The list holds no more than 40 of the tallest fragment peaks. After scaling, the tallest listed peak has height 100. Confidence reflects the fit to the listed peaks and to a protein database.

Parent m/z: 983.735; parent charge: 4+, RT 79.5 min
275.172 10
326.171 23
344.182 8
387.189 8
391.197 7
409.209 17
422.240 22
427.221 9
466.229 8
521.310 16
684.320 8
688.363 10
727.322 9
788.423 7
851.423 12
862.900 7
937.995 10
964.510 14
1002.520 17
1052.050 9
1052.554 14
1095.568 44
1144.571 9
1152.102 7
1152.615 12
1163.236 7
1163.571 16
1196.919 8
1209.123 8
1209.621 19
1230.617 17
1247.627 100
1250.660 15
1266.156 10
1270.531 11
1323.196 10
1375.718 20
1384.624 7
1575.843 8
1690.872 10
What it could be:
1. EITTGSSDNHM(ox)VLNNISVEALDSIKPADISQDVFQK	high
Calculated mass: 3930.9157 Da
Explained intensity: 83%
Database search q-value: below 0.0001
Source protein: Coatomer subunit beta (EHI_027720, A0A8U0WPC9)
Location: 703-738
Species: Entamoeba histolytica
Residues whose order the peaks leave open: E1-I2, G5-L13, A20-L21, S23-I24, P26-D28, S30-D32, Q35-K36
What each peak is:
1247.627 y11+
1095.568 y20++
326.171 b3-H2O+
422.240 y3+
1375.718 y12+
1209.621 y22++ isotope
1230.617 y34+++
1002.520 y18++
1163.571 y32+++ isotope
521.310 y4+
1052.554 y19++ isotope
964.510 y8+
851.423 y7+
1270.531 b12-H2O+
688.363 y12++
275.172 y2+
1690.872 y15+
1266.156 y23++
937.995 y17++
1052.050 y19++
427.221 b4-H2O+
1209.123 y22++
387.189 internal SVEA
344.182 b3+
1575.843 y14+
1196.919 y33+++
1152.102 y21++
862.900 b16-H2O++
1163.236 y32+++
788.423 y14++

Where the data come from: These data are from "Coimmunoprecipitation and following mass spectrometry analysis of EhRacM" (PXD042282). Biological source: Entamoeba histolytica HM-1:IMSS. Sample conditions: strain: HM-1:IMSS; material: trophozoites; genotype: HA-EhRacM overexpression; treatment: DSP crosslinking; medium: BIS medium; extract: anti-HA co-immunoprecipitation eluate. Proteins were proteolysed with trypsin. The spectra were recorded on Orbitrap Fusion Lumos.